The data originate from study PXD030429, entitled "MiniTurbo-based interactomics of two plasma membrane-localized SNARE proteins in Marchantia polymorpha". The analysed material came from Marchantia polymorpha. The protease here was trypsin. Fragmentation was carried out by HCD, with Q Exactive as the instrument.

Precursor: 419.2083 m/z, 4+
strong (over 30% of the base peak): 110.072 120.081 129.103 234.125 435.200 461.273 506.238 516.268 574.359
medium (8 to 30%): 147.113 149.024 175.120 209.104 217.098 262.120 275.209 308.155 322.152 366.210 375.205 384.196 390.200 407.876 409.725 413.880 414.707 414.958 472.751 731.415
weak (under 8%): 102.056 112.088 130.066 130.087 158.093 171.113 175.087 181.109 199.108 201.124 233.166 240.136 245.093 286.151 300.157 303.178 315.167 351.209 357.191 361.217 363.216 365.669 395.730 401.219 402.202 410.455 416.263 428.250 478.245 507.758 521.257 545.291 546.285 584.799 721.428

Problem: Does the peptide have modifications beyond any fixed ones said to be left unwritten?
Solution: Nope.

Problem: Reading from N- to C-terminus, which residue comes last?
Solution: Arginine [R].

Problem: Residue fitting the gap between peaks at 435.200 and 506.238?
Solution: Delta = 71.038; match: alanine (A) (residue mass 71.037).

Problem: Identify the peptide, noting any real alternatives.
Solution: RYDAHSGGEREIQR
Chance of being right: 99%
Alternatives: n/a

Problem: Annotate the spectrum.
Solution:
- 175.120: y1 +R
- 303.178: y2 +Q
- 416.263: y3 +I
- 351.209: y5^2+ +RE
- 472.751: y8^2+ +GGE
- 516.268: y9^2+ +S
- 584.799: y10^2+ +H
- 390.200: y10^3+
- 413.880: y11^3+ +A
- 435.200: b3 +RYD
- 506.238: b4 +A
- 322.152: b5^2+ +H
- 365.669: b6^2+ +S
- 158.093: y1-17
- 286.151: y2-17
- 507.758: y9-17^2+
- 478.245: a4
- 414.707: parent-18^4+
- 414.958: parent-17^4+
- 181.109: int AH-28
- 209.104: int AH
- 102.056: Imm-E
- 110.072: Imm-H
- 112.088: Imm-R-17